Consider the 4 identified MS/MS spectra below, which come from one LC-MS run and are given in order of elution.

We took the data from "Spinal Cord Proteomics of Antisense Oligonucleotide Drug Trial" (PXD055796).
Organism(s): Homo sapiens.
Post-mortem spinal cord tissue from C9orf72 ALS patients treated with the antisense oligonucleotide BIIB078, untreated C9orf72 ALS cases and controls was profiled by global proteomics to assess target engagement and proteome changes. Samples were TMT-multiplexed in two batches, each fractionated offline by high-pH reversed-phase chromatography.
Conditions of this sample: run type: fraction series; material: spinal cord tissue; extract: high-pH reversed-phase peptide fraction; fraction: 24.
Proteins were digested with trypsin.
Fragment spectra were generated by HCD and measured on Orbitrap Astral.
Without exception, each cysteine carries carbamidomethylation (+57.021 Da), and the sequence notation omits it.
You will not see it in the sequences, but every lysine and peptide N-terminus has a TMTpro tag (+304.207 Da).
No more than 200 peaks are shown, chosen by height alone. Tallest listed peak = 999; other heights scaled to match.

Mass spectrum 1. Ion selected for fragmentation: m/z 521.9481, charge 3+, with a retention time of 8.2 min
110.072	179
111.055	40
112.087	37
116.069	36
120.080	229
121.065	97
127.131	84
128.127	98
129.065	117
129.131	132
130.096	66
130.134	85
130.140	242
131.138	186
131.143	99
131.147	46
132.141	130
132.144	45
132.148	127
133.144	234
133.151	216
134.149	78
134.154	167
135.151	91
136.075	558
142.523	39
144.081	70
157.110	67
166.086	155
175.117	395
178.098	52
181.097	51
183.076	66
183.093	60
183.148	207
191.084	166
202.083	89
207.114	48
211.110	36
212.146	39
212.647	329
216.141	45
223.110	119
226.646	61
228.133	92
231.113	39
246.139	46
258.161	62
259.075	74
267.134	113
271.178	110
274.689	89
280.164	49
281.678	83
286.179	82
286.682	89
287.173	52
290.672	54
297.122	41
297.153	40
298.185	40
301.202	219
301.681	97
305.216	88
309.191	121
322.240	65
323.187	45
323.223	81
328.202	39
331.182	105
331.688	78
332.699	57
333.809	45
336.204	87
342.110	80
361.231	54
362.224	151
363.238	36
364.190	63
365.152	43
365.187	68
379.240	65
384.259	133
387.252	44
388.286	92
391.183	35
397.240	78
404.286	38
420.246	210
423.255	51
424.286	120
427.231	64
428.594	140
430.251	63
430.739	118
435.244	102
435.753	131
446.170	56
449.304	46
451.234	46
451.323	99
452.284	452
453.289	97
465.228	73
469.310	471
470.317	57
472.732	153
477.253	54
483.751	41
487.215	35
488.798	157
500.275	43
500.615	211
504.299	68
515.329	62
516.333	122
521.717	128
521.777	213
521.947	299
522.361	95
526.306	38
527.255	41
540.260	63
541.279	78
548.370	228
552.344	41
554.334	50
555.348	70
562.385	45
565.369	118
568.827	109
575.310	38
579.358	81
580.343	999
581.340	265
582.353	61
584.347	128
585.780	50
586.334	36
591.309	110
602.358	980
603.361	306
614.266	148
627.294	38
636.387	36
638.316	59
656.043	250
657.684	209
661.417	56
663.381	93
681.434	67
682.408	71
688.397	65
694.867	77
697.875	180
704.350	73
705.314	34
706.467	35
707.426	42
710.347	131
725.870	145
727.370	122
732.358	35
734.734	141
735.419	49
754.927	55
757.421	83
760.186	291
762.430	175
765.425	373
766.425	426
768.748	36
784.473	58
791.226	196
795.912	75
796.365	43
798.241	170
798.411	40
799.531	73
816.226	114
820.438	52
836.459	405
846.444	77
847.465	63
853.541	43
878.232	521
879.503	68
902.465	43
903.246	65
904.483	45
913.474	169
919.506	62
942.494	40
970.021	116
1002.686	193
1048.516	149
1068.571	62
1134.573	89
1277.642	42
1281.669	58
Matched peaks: 175.12: y1 +R, 515.33: y4 +NLL, 602.36: y5 +S, 301.68: y5++, 765.43: y6 +Y, 836.46: y7 +A, 452.28: b1 +F, 580.34: b2 +Q, 727.37: b3 +M[Oxidation], 798.41: b4 +A, 1048.52: b6 +YS, 271.18: y2-NH3, 384.26: y3-NH3, 584.35: y5-H2O, 710.35: b3-NH3, 424.29: a1, 552.34: a2, 112.09: imm(R-NH3), 120.08: imm(F), 136.08: imm(Y), 127.13: reporter, 128.13: reporter, 129.13: reporter, 130.13: reporter, 130.14: reporter, 131.14: reporter, 131.14: reporter, 131.15: reporter, 132.14: reporter, 132.14: reporter, 132.15: reporter, 133.14: reporter, 133.15: reporter, 134.15: reporter, 134.15: reporter, 135.15: reporter, 453.29: b1 M+1, 516.33: y4 M+1, 603.36: y5 M+1, 766.43: y6 M+1
Peptide matches:
#1 FQM[Oxidation]AYSNLLR at M+1, probability 99%
Mods: oxidation on M3; Theoretical neutral mass: 1561.8247 Da; Order taken from the database: N7-L9

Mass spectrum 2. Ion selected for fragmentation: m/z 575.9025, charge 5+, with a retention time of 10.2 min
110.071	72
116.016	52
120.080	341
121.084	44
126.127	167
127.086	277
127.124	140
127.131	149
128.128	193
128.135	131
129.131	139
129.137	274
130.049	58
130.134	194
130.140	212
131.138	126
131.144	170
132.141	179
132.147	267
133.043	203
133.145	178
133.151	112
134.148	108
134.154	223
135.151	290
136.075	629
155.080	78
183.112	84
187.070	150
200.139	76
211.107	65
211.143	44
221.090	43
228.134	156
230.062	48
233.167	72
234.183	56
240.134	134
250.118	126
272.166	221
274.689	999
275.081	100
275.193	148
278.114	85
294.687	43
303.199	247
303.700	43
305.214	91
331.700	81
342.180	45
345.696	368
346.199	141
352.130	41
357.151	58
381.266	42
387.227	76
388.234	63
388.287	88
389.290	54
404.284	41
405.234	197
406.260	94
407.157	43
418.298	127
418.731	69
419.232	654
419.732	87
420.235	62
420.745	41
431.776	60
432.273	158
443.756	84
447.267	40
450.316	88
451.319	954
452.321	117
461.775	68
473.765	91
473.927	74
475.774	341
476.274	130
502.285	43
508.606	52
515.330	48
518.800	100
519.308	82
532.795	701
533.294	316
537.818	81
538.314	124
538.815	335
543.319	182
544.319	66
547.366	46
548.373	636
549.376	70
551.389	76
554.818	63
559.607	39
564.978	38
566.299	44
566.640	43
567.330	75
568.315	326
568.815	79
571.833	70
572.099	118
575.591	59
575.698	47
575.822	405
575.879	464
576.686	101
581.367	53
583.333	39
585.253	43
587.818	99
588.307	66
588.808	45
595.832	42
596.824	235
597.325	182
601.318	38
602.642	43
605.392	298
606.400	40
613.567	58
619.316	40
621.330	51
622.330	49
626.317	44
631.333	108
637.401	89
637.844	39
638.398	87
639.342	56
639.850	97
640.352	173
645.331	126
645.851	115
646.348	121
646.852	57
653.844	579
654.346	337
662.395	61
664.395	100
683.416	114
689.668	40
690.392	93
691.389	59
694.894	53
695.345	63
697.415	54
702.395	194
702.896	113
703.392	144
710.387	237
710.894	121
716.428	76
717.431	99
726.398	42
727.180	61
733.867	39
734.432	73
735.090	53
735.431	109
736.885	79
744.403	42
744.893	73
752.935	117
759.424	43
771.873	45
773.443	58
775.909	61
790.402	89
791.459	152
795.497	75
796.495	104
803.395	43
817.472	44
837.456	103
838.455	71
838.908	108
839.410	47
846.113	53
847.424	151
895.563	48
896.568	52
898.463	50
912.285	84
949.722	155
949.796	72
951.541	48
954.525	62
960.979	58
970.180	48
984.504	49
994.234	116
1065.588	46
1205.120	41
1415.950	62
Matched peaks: 451.32: y1 +K, 548.37: y2 +P, 274.69: y2++, 605.39: y3 +G, 303.20: y3++, 734.43: y4 +E, 791.46: y5 +G, 954.53: y6 +Y, 406.26: b1 +T, 543.32: b2 +H, 272.17: b2++, 690.39: b3 +F, 345.70: b3++, 837.46: b4 +F, 419.23: b4++, 475.77: b5++ +L, 532.80: b6++ +N, 568.32: b7++ +A, 596.82: b8++ +G, 653.84: b9++ +N, 710.39: b10++ +L, 790.40: b11++ +C, 847.42: b12++ +N, 960.98: b14++ +LN, 294.69: y3-NH3++, 716.43: y4-H2O, 773.44: y5-H2O, 387.23: y5-H2O++, 639.34: y9-H2O++, 587.82: b8-H2O++, 588.31: b8-NH3++, 645.33: b9-NH3++, 838.91: b12-NH3++, 515.33: a2, 662.40: a3, 572.10: precursor-H2O^5, 575.70: precursor^5, 127.09: int. GP-CO, 155.08: int. GP, 187.07: int. GE, 200.14: int. LN-CO, 221.09: int. YG, 228.13: int. LN, 250.12: int. NY-CO, 275.08: int. CN, 278.11: int. NY, 357.15: int. NAGN, 407.16: int. YGEG, 110.07: imm(H), 120.08: imm(F), 133.04: imm(C(cam)), 136.08: imm(Y), 305.21: intact tag, 126.13: reporter, 127.12: reporter, 127.13: reporter, 128.13: reporter, 128.14: reporter, 129.13: reporter, 129.14: reporter, 130.13: reporter, 130.14: reporter, 131.14: reporter, 131.14: reporter, 132.14: reporter, 132.15: reporter, 133.15: reporter, 133.15: reporter, 134.15: reporter, 134.15: reporter, 135.15: reporter, 121.08: imm(F) M+1, 275.19: y2++ M+1, 303.70: y3++ M+1, 346.20: b3++ M+1, 419.73: b4++ M+1, 420.24: b4++ M+2, 452.32: y1 M+1, 476.27: b5++ M+1, 533.29: b6++ M+1, 544.32: b2 M+1, 549.38: y2 M+1, 568.82: b7++ M+1, 588.81: b8-NH3++ M+1, 597.33: b8++ M+1, 606.40: y3 M+1, 654.35: b9++ M+1, 691.39: b3 M+1, 710.89: b10++ M+1, 717.43: y4-H2O M+1, 735.43: y4 M+1, 838.46: b4 M+1, 839.41: b12-NH3++ M+1
Peptide matches:
#1 THFFLNAGNLCNLNYGEGPK at M+1, probability 99%
Mods: only the fixed ones; Theoretical neutral mass: 2873.4780 Da; Order taken from the database: L13-N14

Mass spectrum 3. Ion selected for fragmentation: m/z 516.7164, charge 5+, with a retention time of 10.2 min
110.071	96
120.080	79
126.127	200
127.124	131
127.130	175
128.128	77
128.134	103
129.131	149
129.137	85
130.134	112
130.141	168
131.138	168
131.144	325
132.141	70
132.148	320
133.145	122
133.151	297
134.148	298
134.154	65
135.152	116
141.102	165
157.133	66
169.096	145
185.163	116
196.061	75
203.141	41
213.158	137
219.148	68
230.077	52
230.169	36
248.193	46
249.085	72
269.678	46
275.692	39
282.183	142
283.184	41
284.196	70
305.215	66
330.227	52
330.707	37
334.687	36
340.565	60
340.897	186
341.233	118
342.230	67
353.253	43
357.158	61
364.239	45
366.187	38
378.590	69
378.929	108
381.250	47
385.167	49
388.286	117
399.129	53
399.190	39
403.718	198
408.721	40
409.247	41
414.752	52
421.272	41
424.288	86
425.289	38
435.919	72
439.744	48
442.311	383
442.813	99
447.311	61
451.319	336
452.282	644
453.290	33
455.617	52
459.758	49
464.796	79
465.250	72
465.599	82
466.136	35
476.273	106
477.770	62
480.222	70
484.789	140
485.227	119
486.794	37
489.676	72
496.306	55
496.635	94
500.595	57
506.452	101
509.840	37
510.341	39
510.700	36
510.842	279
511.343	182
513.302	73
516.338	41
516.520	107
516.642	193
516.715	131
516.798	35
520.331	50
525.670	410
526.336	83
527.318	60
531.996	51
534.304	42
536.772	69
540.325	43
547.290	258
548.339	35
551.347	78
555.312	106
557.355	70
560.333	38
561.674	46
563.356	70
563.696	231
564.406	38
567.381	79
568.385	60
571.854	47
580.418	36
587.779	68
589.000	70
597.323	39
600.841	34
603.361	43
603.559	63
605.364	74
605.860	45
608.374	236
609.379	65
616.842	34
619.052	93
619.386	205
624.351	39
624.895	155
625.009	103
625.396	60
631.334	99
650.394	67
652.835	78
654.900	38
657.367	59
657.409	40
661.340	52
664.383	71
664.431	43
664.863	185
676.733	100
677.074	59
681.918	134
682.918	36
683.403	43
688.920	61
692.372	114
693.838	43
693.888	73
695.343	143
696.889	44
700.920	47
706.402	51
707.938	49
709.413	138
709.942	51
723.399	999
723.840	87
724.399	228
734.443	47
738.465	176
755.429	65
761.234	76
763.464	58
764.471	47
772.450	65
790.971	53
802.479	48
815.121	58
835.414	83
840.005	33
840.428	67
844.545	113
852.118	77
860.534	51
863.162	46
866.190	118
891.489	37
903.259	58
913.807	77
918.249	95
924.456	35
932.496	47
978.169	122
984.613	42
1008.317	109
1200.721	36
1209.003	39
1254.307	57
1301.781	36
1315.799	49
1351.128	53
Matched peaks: 451.32: y1 +K, 442.31: y2++ +K, 510.84: y3++ +H, 340.90: y3+++, 567.38: y4++ +I, 378.59: y4+++, 624.90: y5++ +D, 681.92: y6++ +N, 738.47: y7++ +L, 525.67: y8+++ +V, 844.55: y9++ +L, 563.36: y9+++, 619.39: y11+++ +PA, 676.73: y13+++ +GD, 452.28: b1 +F, 551.35: b2 +V, 608.37: b3 +G, 723.40: b4 +D, 891.49: b6 +PA, 424.29: a1, 141.10: int. PA-CO, 169.10: int. PA, 185.16: int. LV-CO, 213.16: int. LV, 230.08: int. ND, 284.20: int. ALV, 381.25: int. PALV, 110.07: imm(H), 120.08: imm(F), 305.22: intact tag, 126.13: reporter, 127.12: reporter, 127.13: reporter, 128.13: reporter, 128.13: reporter, 129.13: reporter, 129.14: reporter, 130.13: reporter, 130.14: reporter, 131.14: reporter, 131.14: reporter, 132.14: reporter, 132.15: reporter, 133.15: reporter, 133.15: reporter, 134.15: reporter, 134.15: reporter, 135.15: reporter, 341.23: y3+++ M+1, 378.93: y4+++ M+1, 425.29: a1 M+1, 442.81: y2++ M+1, 511.34: y3++ M+1, 609.38: b3 M+1, 625.40: y5++ M+1, 724.40: b4 M+1
Peptide matches:
#1 FVGDPALVLNDIHKK at M+1, probability 99%
Mods: only the fixed ones; Theoretical neutral mass: 2577.5464 Da; Order taken from the database: P5-A6

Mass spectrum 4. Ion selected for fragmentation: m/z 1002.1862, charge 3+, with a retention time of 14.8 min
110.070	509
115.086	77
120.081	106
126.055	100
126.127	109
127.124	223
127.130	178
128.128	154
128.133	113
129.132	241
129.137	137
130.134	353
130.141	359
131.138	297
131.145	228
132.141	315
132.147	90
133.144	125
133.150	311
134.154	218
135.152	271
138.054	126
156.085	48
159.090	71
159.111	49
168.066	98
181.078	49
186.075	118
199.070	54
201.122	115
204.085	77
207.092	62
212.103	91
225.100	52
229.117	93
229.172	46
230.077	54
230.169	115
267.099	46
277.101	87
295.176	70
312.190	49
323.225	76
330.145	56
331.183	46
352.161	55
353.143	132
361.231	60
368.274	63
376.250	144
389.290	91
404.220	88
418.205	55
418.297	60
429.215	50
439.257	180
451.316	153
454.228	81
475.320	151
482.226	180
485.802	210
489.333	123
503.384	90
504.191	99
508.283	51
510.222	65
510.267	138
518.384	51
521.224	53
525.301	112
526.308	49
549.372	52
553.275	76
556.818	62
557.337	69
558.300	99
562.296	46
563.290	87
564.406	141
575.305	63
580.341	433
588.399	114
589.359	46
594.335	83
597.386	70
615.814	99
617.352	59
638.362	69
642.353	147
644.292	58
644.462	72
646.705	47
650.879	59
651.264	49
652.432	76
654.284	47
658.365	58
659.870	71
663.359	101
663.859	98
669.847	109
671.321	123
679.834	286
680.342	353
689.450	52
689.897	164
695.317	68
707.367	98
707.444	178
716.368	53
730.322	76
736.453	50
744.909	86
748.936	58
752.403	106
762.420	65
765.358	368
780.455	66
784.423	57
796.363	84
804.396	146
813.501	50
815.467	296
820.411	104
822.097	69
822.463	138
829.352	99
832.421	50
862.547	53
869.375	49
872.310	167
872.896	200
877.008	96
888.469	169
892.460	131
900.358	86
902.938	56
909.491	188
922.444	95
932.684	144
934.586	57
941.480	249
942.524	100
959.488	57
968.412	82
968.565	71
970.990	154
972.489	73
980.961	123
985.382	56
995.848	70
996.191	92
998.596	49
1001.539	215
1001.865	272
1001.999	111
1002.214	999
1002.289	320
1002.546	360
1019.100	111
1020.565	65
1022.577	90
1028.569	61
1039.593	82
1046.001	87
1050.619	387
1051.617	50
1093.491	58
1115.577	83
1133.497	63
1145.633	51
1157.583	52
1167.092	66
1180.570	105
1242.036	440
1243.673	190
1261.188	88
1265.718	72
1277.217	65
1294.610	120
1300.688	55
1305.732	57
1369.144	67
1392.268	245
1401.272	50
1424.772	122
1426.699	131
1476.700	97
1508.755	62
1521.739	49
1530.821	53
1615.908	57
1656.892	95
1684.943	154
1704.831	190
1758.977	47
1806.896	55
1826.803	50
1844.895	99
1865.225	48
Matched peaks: 451.32: y1 +K, 822.46: y5, 909.49: y6 +S, 1022.58: y7 +I, 376.25: b1 +A, 489.33: b2 +L, 815.47: b4 +YY, 1115.58: b6 +WN, 1521.74: b9 +NEY, 892.46: y6-NH3, 1305.73: y10-CH4SO, 995.85: precursor-H2O+++, 159.09: imm(W), 126.13: reporter, 127.12: reporter, 127.13: reporter, 128.13: reporter, 128.13: reporter, 129.13: reporter, 129.14: reporter, 130.13: reporter, 130.14: reporter, 131.14: reporter, 131.15: reporter, 132.14: reporter, 132.15: reporter, 133.14: reporter, 133.15: reporter, 134.15: reporter, 135.15: reporter, 996.19: precursor-H2O+++ M+1
Peptide matches:
#1 ALYYWNNEYIM[Oxidation]SLISDNAAK at M+1, probability 90%
Mods: oxidation on M11; Theoretical neutral mass: 3002.5345 Da; Order taken from the database: W5-N6, N7-Y9, I10-L13, D16-A19